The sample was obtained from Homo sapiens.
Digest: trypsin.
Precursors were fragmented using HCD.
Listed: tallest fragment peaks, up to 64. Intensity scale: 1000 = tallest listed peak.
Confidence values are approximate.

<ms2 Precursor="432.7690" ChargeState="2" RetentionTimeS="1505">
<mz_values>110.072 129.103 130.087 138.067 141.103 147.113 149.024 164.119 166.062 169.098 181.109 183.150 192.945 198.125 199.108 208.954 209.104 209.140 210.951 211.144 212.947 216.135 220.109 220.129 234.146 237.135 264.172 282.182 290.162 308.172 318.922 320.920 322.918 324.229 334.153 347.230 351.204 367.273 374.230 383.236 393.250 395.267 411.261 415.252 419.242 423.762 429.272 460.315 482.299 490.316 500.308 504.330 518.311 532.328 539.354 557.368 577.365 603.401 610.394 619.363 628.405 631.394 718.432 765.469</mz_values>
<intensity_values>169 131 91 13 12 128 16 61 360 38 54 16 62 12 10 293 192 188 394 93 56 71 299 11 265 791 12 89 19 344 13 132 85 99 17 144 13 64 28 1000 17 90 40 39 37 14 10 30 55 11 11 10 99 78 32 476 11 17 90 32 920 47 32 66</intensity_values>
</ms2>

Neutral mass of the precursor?
Taking the proton mass 1.00728 off the m/z and then multiplying by 2 gives 863.523 Da.

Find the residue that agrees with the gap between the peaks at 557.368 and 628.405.
Spacing 71.037 -> alanine (A), residue mass 71.037.

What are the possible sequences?
1. VHAPLLSK - secure

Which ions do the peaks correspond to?
147.11 [y1+ +K] | 234.15 [y2+ +S] | 347.23 [y3+ +L] | 460.32 [y4+ +L] | 557.37 [y5+ +P] | 628.41 [y6+ +A] | 765.47 [y7+ +H] | 383.24 [y7++] | 237.14 [b2+ +VH] | 308.17 [b3+ +A] | 518.31 [b5+ +PL] | 631.39 [b6+ +L] | 718.43 [b7+ +S] | 129.10 [y1-H2O+] | 130.09 [y1-NH3+] | 216.14 [y2-H2O+] | 539.35 [y5-H2O+] | 610.39 [y6-H2O+] | 374.23 [y7-H2O++] | 290.16 [b3-H2O+] | 209.14 [a2+] | 490.32 [a5+] | 603.40 [a6+] | 423.76 [parent-H2O++] | 141.10 [int(AP-CO)] | 169.10 [int(AP)] | 181.11 [int(HA-CO)] | 183.15 [int(PL-CO)] | 209.10 [int(HA)] | 211.14 [int(PL)] | 282.18 [int(APL)] | 324.23 [int(PLL)] | 395.27 [int(APLL)] | 411.26 [int(PLLS)] | 419.24 [int(HAPL)] | 110.07 [imm(H)]